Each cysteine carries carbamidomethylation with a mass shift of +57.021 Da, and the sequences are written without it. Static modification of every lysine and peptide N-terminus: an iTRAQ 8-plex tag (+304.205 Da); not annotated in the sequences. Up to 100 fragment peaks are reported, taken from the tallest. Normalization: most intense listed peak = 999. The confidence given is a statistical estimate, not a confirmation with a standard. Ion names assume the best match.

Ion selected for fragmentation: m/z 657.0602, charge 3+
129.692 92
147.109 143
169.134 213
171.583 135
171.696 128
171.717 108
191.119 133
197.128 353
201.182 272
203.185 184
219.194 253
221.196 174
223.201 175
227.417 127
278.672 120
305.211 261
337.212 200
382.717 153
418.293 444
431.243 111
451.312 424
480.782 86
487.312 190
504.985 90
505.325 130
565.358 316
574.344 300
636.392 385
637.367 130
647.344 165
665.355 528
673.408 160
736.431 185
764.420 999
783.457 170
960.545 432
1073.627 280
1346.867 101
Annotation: y1 (451.31), y2 (565.36), y3 (636.39), y4 (783.46), b1 (418.29), b2 (505.33), b3 (665.36), b4 (764.42), b6 (960.55), b7 (1073.63), b2-H2O (487.31), b3-H2O (647.34), a3 (637.37), a4 (736.43), internal VP-CO (169.13), internal VP (197.13), intact tag (305.21)
Best hit: LSCVPVLIFANK
How sure: very high, 99%
Formula: C77[13C]14H153N21[15N]2O22S; Calculated mass: 1968.1692 Da; Matched intensity: 63%; Bonds covered: 10 of 11; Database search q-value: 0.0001; Stretches of unproven order: P5-V6

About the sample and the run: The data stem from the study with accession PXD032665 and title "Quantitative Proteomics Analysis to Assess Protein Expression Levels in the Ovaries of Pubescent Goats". Species: Capra hircus. Recorded for this sample: strain: Anhui white goat; material: ovary; itraq mix: prepubertal and pubertal ovaries. Cleaved with trypsin. Acquisition instrument: Q Exactive HF.